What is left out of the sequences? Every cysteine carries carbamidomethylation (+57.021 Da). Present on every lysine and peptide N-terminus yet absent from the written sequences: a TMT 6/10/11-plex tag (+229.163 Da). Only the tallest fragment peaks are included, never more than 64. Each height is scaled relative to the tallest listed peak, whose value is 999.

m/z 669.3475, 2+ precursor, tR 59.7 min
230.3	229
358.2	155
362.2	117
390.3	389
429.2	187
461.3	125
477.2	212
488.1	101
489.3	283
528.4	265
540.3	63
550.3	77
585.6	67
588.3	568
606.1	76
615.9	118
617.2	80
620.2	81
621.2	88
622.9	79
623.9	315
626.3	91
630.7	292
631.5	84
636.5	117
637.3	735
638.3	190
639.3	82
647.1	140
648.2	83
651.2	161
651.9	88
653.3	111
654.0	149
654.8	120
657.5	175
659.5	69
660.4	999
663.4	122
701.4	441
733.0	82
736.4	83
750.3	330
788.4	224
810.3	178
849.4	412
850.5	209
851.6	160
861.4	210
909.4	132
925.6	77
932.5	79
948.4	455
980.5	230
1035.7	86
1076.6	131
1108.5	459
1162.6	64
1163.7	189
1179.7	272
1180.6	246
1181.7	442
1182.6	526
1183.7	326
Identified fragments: 550.3 is y4, 637.3 is y5 +S, 750.3 is y6 +L, 849.4 is y7 +V, 948.4 is y8 +V, 489.3 is b2 +CV, 588.3 is b3 +V, 701.4 is b4 +L, 788.4 is b5 +S, 1076.6 is b7 +CQ, 1163.7 is b8 +S, 620.2 is y5-NH3, 362.2 is a1, 461.3 is a2, 390.3 is y3 or b1, 660.4 is p-H2O++, 638.3 is y5 M+1, 850.5 is y7 M+1
Rank 1: CVVLSCQSR
Probability: 99%
Mods: only the fixed ones
Monoisotopic mass: 1336.6794 Da
Error: +0.8 ppm
Backbone bonds with an ion: 7 of 8
From protein: Defective in cullin neddylation protein (PAPYR_654, A0ABQ8UU55)
Protein positions: 49-57
Organism: Paratrimastix pyriformis
Cleavage: one end was not made by the enzyme
Stretches of unproven order: C6-Q7

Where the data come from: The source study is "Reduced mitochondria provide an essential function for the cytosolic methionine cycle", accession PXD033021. Species: Paratrimastix pyriformis. Sample conditions: material: cells; tmt channels: differential centrifugation subcellular fractions (LOPIT). enzyme=trypsin. Fragmentation by CID; spectra measured on Orbitrap Fusion. Fragment masses are of low resolution, good to about 0.5 m/z.